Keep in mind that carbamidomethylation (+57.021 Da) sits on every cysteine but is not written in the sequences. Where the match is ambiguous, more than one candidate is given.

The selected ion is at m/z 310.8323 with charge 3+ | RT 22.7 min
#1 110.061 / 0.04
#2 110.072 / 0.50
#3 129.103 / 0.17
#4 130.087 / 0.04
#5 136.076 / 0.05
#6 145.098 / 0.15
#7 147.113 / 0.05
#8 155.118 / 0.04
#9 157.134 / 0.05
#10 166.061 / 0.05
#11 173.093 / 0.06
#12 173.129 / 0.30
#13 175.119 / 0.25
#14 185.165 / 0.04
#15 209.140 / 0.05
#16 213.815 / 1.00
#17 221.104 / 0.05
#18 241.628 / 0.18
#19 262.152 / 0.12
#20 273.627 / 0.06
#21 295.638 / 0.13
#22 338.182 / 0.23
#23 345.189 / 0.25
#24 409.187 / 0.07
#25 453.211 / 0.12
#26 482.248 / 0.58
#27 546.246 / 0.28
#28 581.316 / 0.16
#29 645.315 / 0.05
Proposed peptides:
1. LATVHM(ox)SR, 99%
Elemental formula: C38H67N13O12S; Precursor mass error: -0.2 ppm; Matched intensity: 54%; Cleavages seen: 5 of 7; Protein: Putative lipid scramblase CLPTM1 (CLPTM1, O96005); Position in protein: 188-195; Taxon: Homo sapiens; Precursor neutral mass: 929.475 Da
Marked peaks: 110.072 -> Imm-H, 157.134 -> a2, 175.119 -> y1, 241.628 -> y4-CH4SO^2, 262.152 -> y2, 273.627 -> y4^2, 338.182 -> internal TVH, 345.189 -> y3-CH4SO, 409.187 -> y3, 482.248 -> y4-CH4SO, 546.246 -> y4, 581.316 -> y5-CH4SO, 645.315 -> y5

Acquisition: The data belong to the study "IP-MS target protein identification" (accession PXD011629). Sample details: material: SDS-PAGE gel band of immunoprecipitate; treatment: immunoprecipitation with monoclonal antibody; extract: antibody pull-down, in-gel digest. The protein sample was treated with trypsin for digestion. Fragmentation: HCD.